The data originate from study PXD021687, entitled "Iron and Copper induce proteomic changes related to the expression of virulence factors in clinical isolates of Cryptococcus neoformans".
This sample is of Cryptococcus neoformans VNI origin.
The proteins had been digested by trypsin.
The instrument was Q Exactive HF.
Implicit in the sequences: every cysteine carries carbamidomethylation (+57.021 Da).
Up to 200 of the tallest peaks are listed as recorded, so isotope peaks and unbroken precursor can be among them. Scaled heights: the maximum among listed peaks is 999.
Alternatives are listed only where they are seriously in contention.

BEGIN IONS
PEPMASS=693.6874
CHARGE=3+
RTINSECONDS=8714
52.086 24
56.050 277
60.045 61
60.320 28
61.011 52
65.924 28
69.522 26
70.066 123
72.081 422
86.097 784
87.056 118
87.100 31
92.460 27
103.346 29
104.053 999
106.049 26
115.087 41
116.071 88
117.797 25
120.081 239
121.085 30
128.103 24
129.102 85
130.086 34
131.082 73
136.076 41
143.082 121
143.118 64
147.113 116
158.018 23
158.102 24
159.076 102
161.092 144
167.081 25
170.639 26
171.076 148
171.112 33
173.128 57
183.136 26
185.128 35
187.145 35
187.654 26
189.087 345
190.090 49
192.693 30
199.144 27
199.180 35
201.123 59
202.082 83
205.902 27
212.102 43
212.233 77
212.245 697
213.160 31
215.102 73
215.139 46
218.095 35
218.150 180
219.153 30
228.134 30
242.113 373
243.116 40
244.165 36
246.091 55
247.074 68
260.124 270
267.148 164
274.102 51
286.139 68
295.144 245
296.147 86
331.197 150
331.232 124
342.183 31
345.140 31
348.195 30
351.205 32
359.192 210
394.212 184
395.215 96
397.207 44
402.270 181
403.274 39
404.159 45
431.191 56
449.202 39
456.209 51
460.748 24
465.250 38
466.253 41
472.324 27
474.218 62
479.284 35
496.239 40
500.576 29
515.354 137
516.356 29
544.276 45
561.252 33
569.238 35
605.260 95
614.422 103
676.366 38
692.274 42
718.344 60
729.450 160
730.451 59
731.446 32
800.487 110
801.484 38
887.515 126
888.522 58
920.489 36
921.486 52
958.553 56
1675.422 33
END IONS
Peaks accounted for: [(147.113, "y1 +K"), (218.150, "y2 +A"), (331.232, "y3 +L"), (402.270, "y4 +A"), (515.354, "y5 +L"), (614.422, "y6 +V"), (729.450, "y7 +D"), (800.487, "y8 +A"), (887.515, "y9 +S"), (958.553, "y10 +A"), (189.087, "b2 +ST"), (260.124, "b3 +A"), (359.192, "b4 +V"), (474.218, "b5 +D"), (605.260, "b6 +M"), (718.344, "b7 +L"), (129.102, "y1-H2O"), (130.086, "y1-NH3"), (201.123, "y2-NH3"), (171.076, "b2-H2O"), (242.113, "b3-H2O"), (456.209, "b5-H2O"), (60.045, "a1"), (161.092, "a2"), (331.197, "a4"), (115.087, "int(AA-CO)"), (131.082, "int(AS-CO)"), (143.082, "int(AA)"), (143.118, "int(AV-CO)"), (159.076, "int(AS)"), (171.112, "int(AV)"), (185.128, "int(LA)"), (202.082, "int(SN)"), (213.160, "int(VL)"), (215.102, "int(VD)"), (218.095, "int(NM-CO)"), (246.091, "int(NM)"), (247.074, "int(DM)"), (274.102, "int(SAD)"), (286.139, "int(AVD)"), (345.140, "int(ASAD)"), (404.159, "int(SNMA)"), (72.081, "Imm-V"), (86.097, "Imm-L/I"), (87.056, "Imm-N"), (104.053, "Imm-M"), (87.100, "Imm-L/I isotope"), (190.090, "b2 isotope"), (219.153, "y2 isotope"), (243.116, "b3-H2O isotope"), (403.274, "y4 isotope"), (516.356, "y5 isotope"), (730.451, "y7 isotope"), (801.484, "y8 isotope"), (888.522, "y9 isotope")]
Proposed sequence: STAVDMLSNMAASADVLALAK (firm)
Formula: C87H151N23O31S2 | Share of listed intensity explained: 64% | Bond coverage: 16 of 20 | Measured neutral mass: 2078.040 Da | Order not fixed by the main ion series: S1-T2, S8-A11